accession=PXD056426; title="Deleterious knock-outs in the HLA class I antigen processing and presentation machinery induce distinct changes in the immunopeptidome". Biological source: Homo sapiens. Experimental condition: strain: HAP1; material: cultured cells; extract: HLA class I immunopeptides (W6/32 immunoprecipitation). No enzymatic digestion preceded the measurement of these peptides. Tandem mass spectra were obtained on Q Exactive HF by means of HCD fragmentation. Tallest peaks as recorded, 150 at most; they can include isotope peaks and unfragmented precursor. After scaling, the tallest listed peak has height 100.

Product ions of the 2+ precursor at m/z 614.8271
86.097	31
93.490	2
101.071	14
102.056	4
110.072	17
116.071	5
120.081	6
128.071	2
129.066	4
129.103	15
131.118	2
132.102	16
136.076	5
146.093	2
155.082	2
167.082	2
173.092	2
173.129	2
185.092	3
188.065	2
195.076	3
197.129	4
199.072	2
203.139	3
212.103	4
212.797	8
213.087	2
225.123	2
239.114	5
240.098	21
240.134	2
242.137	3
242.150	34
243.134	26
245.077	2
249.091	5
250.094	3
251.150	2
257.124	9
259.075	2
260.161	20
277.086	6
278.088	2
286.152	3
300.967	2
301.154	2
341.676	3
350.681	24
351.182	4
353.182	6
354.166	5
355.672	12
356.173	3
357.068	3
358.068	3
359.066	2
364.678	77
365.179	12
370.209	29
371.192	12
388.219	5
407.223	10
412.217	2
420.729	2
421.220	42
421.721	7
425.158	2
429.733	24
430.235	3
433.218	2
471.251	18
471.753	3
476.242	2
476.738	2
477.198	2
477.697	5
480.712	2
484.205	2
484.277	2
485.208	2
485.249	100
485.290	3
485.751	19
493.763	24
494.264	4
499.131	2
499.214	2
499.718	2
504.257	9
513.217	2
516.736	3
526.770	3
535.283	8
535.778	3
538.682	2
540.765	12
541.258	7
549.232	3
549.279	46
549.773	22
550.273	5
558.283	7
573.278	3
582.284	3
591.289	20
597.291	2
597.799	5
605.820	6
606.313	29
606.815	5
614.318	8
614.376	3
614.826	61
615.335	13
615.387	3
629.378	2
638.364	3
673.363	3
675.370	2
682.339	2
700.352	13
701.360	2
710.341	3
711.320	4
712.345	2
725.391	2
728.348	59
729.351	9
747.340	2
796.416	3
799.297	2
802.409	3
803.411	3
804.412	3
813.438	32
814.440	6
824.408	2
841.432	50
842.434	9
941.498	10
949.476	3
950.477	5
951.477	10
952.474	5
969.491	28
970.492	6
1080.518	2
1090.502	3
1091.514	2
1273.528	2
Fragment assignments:
- 132.102: y1 +L
- 260.161: y2 +Q
- 388.219: y3 +Q
- 638.364: y5 +HL
- 725.391: y6 +S
- 286.152: b2 +RE
- 433.218: b3 +F
- 504.257: b4 +A
- 591.289: b5 +S
- 728.348: b6 +H
- 364.678: b6^2
- 841.432: b7 +L
- 421.220: b7^2
- 969.491: b8 +Q
- 485.249: b8^2
- 549.279: b9^2 +Q
- 242.150: y2-H2O
- 243.134: y2-NH3
- 370.209: y3-H2O
- 371.192: y3-NH3
- 484.277: y4-NH3
- 573.278: b5-H2O
- 710.341: b6-H2O
- 711.320: b6-NH3
- 355.672: b6-H2O^2
- 824.408: b7-NH3
- 412.217: b7-H2O^2
- 951.477: b8-H2O
- 476.242: b8-H2O^2
- 476.738: b8-NH3^2
- 1080.518: b9-NH3
- 540.765: b9-NH3^2
- 700.352: a6
- 813.438: a7
- 941.498: a8
- 605.820: parent-H2O^2
- 606.313: parent-NH3^2
- 614.826: parent^2
- 251.150: int(HL)
- 257.124: int(QQ)
- 86.097: immonium L/I
- 101.071: immonium Q
- 102.056: immonium E
- 110.072: immonium H
- 120.081: immonium F
- 356.173: b6-H2O^2 isotope
- 365.179: b6^2 isotope
- 421.721: b7^2 isotope
- 485.751: b8^2 isotope
- 606.815: parent-NH3^2 isotope
- 701.360: a6 isotope
- 729.351: b6 isotope
- 814.440: a7 isotope
- 842.434: b7 isotope
- 952.474: b8-H2O isotope
- 970.492: b8 isotope
Ranked matches: {"REFASHLQQL": "confident, 99%"}
Elemental formula: C54H85N17O16
Monoisotopic mass: 1227.6360 Da
Backbone bonds with an ion: 8 of 9
Protein: Nuclear mitotic apparatus protein 1 (NUMA1, Q14980)
Residues: 328-337
Precursor neutral mass: 1227.640 Da
Order not fixed by the main ion series: R1-E2